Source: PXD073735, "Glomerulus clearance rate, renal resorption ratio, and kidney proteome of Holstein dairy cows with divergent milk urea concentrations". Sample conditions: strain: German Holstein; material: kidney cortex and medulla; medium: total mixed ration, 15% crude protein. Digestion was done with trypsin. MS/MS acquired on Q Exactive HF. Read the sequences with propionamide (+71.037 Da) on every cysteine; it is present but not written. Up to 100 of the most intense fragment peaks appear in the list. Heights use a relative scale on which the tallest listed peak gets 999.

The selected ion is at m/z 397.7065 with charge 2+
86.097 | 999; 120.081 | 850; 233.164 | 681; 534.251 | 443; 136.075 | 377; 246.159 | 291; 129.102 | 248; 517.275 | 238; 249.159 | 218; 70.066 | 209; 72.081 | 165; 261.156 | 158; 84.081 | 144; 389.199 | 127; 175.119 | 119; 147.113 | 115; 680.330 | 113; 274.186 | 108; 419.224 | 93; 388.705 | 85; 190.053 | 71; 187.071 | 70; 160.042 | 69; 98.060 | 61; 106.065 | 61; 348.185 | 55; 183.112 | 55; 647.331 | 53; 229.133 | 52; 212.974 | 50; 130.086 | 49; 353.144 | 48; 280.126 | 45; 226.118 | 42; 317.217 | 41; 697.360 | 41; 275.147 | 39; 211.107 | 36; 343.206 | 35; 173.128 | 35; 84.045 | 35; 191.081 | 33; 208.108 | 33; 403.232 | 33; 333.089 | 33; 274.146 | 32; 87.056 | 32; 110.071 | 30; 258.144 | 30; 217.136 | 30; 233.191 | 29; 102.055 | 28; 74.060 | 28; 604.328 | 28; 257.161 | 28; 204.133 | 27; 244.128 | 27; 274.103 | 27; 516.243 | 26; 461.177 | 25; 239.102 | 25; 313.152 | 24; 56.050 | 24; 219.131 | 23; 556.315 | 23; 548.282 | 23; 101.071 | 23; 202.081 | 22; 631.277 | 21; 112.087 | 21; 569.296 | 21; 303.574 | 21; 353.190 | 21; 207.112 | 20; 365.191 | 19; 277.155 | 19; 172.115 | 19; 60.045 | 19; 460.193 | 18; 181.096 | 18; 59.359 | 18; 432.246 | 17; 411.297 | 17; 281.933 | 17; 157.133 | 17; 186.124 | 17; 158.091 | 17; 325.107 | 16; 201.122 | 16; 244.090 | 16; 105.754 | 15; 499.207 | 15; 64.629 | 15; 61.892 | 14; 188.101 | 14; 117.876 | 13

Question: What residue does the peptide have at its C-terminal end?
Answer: K, that is, lysine.

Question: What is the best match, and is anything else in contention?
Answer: FIDASNK (0.99)

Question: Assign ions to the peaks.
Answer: imm(S) = 60.045, imm(K-NH3) = 84.081, imm(L/I) = 86.097, imm(N) = 87.056, imm(F) = 120.081, y1-H2O = 129.102, y1-NH3 = 130.086, y1 = 147.113, int(DA) = 187.071, int(SN) = 202.081, a2 = 233.164, y2-NH3 = 244.128, b2 = 261.156, int(DAS) = 274.103, y3 = 348.185, p-H2O 2+ = 388.705, y4 = 419.224, b5-H2O = 516.243, b5 = 534.251, b6-NH3 = 631.277, y6 = 647.331

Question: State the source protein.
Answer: Ankyrin repeat and SAM domain-containing protein 1A (ANKS1A, A0A3Q1MSQ6), residues 1017 to 1023.

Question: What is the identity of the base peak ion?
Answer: That's imm(L/I) at m/z 86.097, in other words the immonium ion of leucine or isoleucine.